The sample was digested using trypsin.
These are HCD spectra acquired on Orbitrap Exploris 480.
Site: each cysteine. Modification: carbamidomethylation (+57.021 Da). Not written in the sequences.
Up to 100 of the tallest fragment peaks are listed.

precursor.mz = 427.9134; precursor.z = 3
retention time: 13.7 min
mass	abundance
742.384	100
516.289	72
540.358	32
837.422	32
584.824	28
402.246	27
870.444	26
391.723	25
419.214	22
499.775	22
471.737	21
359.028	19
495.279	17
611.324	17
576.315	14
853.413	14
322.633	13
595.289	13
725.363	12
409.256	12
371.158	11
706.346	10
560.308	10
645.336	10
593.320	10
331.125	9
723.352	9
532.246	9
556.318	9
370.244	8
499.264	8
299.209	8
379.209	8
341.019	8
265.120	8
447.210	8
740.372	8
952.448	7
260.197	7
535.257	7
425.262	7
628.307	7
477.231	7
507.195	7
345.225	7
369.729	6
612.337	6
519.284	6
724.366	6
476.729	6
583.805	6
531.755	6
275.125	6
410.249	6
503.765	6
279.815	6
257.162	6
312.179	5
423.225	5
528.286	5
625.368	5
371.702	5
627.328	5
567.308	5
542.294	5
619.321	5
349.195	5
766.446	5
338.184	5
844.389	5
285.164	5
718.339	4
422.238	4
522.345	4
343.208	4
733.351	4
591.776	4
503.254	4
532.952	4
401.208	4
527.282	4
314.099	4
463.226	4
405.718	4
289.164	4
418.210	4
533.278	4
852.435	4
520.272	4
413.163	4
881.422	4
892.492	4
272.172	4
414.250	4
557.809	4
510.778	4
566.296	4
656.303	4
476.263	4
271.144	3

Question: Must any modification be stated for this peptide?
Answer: None to report.

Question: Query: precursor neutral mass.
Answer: Subtract 1.00728 from the m/z and multiply the result by 3: 1280.718 Da.

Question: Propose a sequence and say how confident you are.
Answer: LGLKQPENGVAR
Estimated confidence: very high

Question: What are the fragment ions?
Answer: [(257.16, "int(KQ)"), (299.21, "int(GLK)"), (345.23, "y3"), (370.24, "int(LKQ)"), (371.70, "y7++"), (402.25, "y4"), (422.24, "prec-NH3+++"), (499.26, "y5-NH3"), (499.78, "y9++"), (516.29, "y5"), (522.35, "b5-H2O"), (540.36, "b5"), (556.32, "y10++"), (576.32, "y11-NH3++"), (584.82, "y11++"), (627.33, "y6-H2O"), (628.31, "y6-NH3"), (645.34, "y6"), (724.37, "y7-H2O"), (725.36, "y7-NH3"), (742.38, "y7"), (766.45, "b7"), (852.44, "y8-H2O"), (853.41, "y8-NH3"), (870.44, "y8")]

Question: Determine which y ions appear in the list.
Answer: y3, y4, y5, y6, y7, y8, y9, y10 and y11.